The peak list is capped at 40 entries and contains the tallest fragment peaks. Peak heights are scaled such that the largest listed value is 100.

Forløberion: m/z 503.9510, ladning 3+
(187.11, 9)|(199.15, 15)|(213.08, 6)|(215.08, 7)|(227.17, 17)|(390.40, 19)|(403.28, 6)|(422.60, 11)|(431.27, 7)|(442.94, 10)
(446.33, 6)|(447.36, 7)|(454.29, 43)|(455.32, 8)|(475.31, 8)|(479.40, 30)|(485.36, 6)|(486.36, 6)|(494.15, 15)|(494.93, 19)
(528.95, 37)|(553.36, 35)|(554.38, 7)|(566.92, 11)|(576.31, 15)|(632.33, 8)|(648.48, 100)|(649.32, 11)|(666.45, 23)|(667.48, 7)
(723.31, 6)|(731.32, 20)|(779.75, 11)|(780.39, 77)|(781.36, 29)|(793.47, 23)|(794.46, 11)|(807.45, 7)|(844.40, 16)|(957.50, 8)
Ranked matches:
1. ASGTDEAVILVPPIK (90%)
PTMs: none | Elemental formula: C68H116N16O22 | Calculated mass: 1508.8450 Da | Cleavages seen: 6 of 14 | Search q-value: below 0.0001 | Precursor neutral mass: 1508.831 Da
Fragment ions: 390.40 -> y7++; 422.60 -> b9++; 454.29 -> y4; 455.32 -> y4 isotope; 475.31 -> y9++; 479.40 -> b10++; 528.95 -> b11++; 553.36 -> y5; 554.38 -> y5 isotope; 632.33 -> b7; 666.45 -> y6; 731.32 -> b8; 844.40 -> b9; 957.50 -> b10

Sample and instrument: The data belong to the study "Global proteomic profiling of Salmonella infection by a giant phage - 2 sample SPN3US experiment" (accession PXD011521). Digestion: trypsin. MS/MS acquired on LTQ Orbitrap Velos. Low-resolution MS/MS; allow 0.5 m/z on fragment masses.